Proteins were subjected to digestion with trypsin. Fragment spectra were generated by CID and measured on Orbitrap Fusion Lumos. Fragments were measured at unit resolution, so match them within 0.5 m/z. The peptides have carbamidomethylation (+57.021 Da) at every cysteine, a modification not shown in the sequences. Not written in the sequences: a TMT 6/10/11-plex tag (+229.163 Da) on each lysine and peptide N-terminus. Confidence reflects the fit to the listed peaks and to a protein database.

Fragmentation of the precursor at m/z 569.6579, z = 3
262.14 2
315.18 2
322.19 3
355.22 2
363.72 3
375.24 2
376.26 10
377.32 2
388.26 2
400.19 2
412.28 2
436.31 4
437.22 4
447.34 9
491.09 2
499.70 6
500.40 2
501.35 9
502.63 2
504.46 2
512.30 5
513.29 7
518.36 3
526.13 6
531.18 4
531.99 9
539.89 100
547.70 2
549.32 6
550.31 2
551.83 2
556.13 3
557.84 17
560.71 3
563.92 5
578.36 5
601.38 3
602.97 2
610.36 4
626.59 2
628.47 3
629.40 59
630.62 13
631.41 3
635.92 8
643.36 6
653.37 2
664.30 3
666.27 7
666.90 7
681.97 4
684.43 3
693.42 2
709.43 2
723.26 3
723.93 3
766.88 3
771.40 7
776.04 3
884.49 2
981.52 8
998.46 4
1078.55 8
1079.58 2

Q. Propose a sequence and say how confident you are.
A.
1) ASLQPPLQMHLSR	0.99

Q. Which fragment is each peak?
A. 262.14 y2; 375.24 y3; 388.26 b2; 412.28 b6++; 501.35 b3; 512.30 y4; 539.89 y9++; 629.40 b4; 643.36 y5; 666.90 b10++; 771.40 y6; 884.49 y7; 981.52 y8; 1078.55 y9; 1079.58 y9 13C

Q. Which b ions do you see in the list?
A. b2, b3, b4, b6 and b10.

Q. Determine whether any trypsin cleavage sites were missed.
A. It has none.

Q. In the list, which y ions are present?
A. y2, y3, y4, y5, y6, y7, y8 and y9.